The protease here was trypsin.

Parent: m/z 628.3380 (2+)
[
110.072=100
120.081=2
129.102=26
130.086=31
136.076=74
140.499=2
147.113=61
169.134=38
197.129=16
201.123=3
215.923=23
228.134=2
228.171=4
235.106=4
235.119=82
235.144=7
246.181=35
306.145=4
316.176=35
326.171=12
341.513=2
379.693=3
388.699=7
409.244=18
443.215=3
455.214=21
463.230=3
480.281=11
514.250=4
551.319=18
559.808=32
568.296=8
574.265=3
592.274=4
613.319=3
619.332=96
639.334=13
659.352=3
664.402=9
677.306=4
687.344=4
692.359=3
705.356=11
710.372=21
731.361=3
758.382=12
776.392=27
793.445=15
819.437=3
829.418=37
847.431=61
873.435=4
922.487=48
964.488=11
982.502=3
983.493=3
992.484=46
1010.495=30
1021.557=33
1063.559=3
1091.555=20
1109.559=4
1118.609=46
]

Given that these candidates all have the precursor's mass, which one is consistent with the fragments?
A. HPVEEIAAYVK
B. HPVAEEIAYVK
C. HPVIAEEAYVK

The answer is A.

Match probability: 0.99
Marked peaks: 110.072 = imm(H), 129.102 = y1-H2O, 130.086 = y1-NH3, 136.076 = imm(Y), 147.113 = y1, 169.134 = int. PV-CO, 197.129 = int. PV, 228.171 = y2-H2O, 235.106 = int. AY, 235.119 = b2, 246.181 = y2, 306.145 = int. AAY, 316.176 = b3-H2O, 326.171 = int. PVE, 379.693 = b7-H2O^2, 388.699 = b7^2, 409.244 = y3, 443.215 = int. EEIA, 455.214 = int. PVEE, 463.230 = b4, 480.281 = y4, 551.319 = y5, 559.808 = y10^2, 568.296 = int. PVEEI, 574.265 = b5-H2O, 592.274 = b5, 619.332 = prec-H2O^2, 639.334 = int. PVEEIA, 664.402 = y6, 687.344 = b6-H2O, 705.356 = b6, 758.382 = b7-H2O, 776.392 = b7, 793.445 = y7, 819.437 = a8, 829.418 = b8-H2O, 847.431 = b8, 922.487 = y8, 982.502 = a9, 992.484 = b9-H2O, 1010.495 = b9, 1021.557 = y9, 1091.555 = b10-H2O, 1109.559 = b10, 1118.609 = y10